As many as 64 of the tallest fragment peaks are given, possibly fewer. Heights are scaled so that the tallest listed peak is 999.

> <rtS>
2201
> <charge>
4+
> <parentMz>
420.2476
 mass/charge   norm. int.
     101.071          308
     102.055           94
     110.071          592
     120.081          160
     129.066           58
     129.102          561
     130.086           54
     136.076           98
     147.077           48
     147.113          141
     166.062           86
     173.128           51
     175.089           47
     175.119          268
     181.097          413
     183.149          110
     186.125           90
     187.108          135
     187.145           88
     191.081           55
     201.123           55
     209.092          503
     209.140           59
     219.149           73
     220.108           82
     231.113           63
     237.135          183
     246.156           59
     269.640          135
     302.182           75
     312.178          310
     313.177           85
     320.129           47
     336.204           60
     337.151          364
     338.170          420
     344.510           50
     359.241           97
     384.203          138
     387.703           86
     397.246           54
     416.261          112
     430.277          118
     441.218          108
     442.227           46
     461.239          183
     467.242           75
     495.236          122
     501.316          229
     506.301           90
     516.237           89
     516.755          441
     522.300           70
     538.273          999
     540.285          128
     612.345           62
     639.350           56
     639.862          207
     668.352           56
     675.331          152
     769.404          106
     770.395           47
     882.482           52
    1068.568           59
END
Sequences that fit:
1) ITGKPIK(+58.01)LTQVEHR: 70%
What each peak is: 175.119 = y1+ | 312.178 = y2+ | 441.218 = y3+ | 540.285 = y4+ | 668.352 = y5+ | 769.404 = y6+ | 882.482 = y7+ | 1068.568 = y8+ | 639.862 = y10++ | 522.300 = y13+++ | 187.145 = a2+ | 397.246 = internal PIK(+58.01) | 101.071 = imm Q | 102.055 = imm E | 110.071 = imm H

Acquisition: The sample material stems from Homo sapiens. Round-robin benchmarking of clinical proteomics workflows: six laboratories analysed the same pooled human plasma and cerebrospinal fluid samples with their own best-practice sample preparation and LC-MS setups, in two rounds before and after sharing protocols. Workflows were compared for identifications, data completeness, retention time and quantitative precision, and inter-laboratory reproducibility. The proteins underwent trypsin digestion. Fragment ions were generated by HCD.